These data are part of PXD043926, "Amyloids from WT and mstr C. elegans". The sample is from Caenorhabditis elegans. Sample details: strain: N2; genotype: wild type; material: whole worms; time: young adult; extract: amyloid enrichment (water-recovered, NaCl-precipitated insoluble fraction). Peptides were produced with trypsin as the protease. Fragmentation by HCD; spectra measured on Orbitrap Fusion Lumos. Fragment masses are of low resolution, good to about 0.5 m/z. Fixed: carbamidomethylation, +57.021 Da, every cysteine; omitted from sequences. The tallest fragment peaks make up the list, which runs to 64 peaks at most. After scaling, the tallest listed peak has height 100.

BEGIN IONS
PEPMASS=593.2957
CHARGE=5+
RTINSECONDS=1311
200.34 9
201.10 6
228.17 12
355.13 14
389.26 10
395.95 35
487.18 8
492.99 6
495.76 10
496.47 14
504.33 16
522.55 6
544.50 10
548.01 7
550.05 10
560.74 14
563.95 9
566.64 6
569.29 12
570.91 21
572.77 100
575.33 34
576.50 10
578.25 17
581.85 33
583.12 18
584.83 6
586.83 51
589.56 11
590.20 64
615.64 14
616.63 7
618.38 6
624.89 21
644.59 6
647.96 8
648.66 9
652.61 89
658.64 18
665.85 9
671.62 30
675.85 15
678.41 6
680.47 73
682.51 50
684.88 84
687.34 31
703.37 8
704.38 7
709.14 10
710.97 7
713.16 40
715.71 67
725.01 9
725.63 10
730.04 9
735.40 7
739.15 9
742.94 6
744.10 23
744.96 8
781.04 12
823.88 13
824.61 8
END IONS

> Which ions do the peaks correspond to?
y3 = 389.26; y4 = 504.33; y5 = 575.33; y6 = 703.37; y7²⁺ = 395.95; y9²⁺ = 495.76; y11²⁺ = 624.89; y12²⁺ = 682.51; y13²⁺ = 739.15; y15³⁺ = 581.85; y17³⁺ = 671.62; y19³⁺ = 742.94; y20³⁺ = 781.04; y21³⁺ = 823.88; b2 = 228.17; b12²⁺ = 744.10; b16³⁺ = 658.64; y5 13C = 576.50

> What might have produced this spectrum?
NLEHENTILREHLDEEAESKADLTR - secure

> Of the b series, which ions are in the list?
b2, b12 and b16.

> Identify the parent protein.
Myosin-3 (myo-3, P12844), residues 1348 to 1372.